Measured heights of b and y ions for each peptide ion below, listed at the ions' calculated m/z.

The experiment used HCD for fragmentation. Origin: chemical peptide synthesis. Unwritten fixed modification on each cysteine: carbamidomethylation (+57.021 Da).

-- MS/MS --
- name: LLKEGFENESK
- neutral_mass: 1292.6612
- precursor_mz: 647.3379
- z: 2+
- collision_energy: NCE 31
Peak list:
534.254 (100) [y9²⁺] 939.405 (100) [y8] 810.363 (71) [y7] 1067.500 (61) [y9]
234.145 (30) [y2] 590.796 (26) [y10²⁺] 484.313 (20) [b4] 477.230 (16) [y4]
227.175 (14) [b2] 606.273 (11) [y5] 753.341 (10) [y6] 147.113 (9) [y1]
363.187 (6) [y3] 1180.584 (6) [y10] 355.270 (4) [b3] 1060.531 (4) [b9]
541.334 (1) [b5] 688.403 (1) [b6] 931.488 (1) [b8] 1147.563 (1) [b10]

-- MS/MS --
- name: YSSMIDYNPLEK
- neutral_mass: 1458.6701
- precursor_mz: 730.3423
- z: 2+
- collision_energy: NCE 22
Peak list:
878.425 (100) [y7] 991.509 (64) [y8] 1209.582 (35) [y10] 251.103 (33) [b2]
763.398 (27) [y6] 486.292 (25) [y4] 600.335 (21) [y5] 582.259 (18) [b5]
338.135 (17) [b3] 469.175 (16) [b4] 1122.550 (16) [y9] 605.295 (15) [y10²⁺]
1296.614 (10) [y11] 697.286 (9) [b6] 147.113 (7) [y1] 276.155 (7) [y2]
496.258 (6) [y8²⁺] 561.779 (4) [y9²⁺] 648.811 (4) [y11²⁺] 860.349 (4) [b7]
974.392 (3) [b8] 1313.572 (2) [b11] 1184.529 (1) [b10]

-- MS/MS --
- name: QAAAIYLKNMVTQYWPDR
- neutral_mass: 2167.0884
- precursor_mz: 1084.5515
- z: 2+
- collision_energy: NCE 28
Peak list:
387.199 (100) [y3] 1309.599 (100) [y10] 342.177 (62) [b4] 965.448 (54) [y7]
1437.694 (54) [y11] 175.119 (50) [y1] 455.261 (50) [b5] 573.278 (42) [y4]
1020.522 (42) [y17²⁺] 618.325 (38) [b6] 857.424 (38) [y13²⁺] 1195.556 (38) [y9]
985.004 (33) [y16²⁺] 1064.516 (33) [y8] 1713.842 (33) [y13] 1550.778 (21) [y12]
736.341 (17) [y5] 949.485 (17) [y15²⁺] 731.409 (12) [b7] 864.400 (12) [y6]
913.967 (12) [y14²⁺]

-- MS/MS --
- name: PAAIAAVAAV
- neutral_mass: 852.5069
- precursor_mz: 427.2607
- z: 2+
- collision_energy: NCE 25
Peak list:
594.361 (100) [b7] 495.293 (83) [b6] 189.123 (61) [y2] 665.398 (58) [b8]
118.086 (44) [y1] 353.218 (20) [b4] 424.255 (20) [b5] 169.097 (17) [b2]
240.134 (16) [b3] 736.435 (11) [b9] 260.160 (8) [y3]

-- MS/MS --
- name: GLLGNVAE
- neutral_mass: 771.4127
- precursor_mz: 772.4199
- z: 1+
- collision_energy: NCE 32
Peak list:
554.330 (100) [b6] 171.113 (47) [b2] 455.261 (43) [b5] 284.197 (42) [b3]
219.098 (30) [y2] 341.218 (21) [b4] 625.367 (15) [b7] 318.166 (11) [y3]
148.060 (9) [y1] 602.314 (9) [y6] 432.209 (6) [y4] 489.230 (6) [y5]

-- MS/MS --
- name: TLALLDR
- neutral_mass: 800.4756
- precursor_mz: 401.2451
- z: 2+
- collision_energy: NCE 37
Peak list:
587.351 (100) [y5] 175.119 (78) [y1] 215.139 (33) [b2] 516.314 (28) [y4]
403.230 (21) [y3] 290.146 (9) [y2] 286.176 (5) [b3] 700.435 (5) [y6]

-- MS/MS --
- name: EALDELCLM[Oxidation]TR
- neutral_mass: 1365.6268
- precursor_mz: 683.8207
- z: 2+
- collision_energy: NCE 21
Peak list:
696.317 (100) [y5] 809.401 (55) [y6] 1053.470 (53) [y8] 583.781 (44) [y9²⁺]
536.286 (33) [y4] 423.202 (32) [y3] 938.443 (29) [y7] 201.087 (24) [b2]
276.167 (21) [y2] 558.241 (20) [b5] 1166.554 (16) [y9] 671.325 (15) [b6]
314.171 (14) [b3] 527.239 (9) [y8²⁺] 429.198 (8) [b4] 1091.475 (7) [b9]
175.119 (6) [y1] 619.299 (6) [y10²⁺] 831.355 (6) [b7] 944.439 (6) [b8]

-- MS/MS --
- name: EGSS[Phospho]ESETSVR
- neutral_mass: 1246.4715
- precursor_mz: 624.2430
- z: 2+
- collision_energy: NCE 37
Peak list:
678.342 (100) [y6] 462.267 (52) [y4] 591.310 (41) [y5] 361.219 (26) [y3]
175.119 (21) [y1] 807.384 (13) [y7] 274.187 (8) [y2] 187.071 (4) [b2]
974.383 (2) [y8]

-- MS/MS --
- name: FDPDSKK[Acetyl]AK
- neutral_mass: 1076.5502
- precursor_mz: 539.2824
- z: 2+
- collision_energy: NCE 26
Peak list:
408.235 (100) [y7²⁺] 815.462 (13) [y7] 263.103 (8) [b2] 465.748 (7) [y8²⁺]
718.409 (4) [y6] 603.382 (3) [y5]

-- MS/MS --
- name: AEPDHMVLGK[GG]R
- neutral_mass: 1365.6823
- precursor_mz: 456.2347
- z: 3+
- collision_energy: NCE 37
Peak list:
686.431 (100) [y5] 817.471 (100) [y6] 587.362 (84) [y4] 474.278 (57) [y3]
175.119 (38) [y1] 201.087 (35) [b2] 477.769 (25) [y7²⁺] 954.530 (19) [y7]
417.257 (12) [y2] 583.809 (8) [y9²⁺] 1069.557 (8) [y8] 535.282 (7) [y8²⁺]

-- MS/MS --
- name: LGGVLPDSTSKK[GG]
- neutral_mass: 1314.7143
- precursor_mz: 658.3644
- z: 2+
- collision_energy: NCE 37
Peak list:
876.442 (100) [y7] 228.134 (59) [b3] 327.203 (40) [b4] 389.251 (31) [y2]
664.362 (28) [y5] 476.283 (25) [y3] 261.156 (19) [y1] 779.389 (19) [y6]
989.526 (16) [y8] 438.725 (15) [y7²⁺] 171.113 (14) [b2] 577.330 (9) [y4]
1202.638 (2) [y11] 440.287 (1) [b5] 495.267 (1) [y8²⁺] 1088.595 (1) [y9]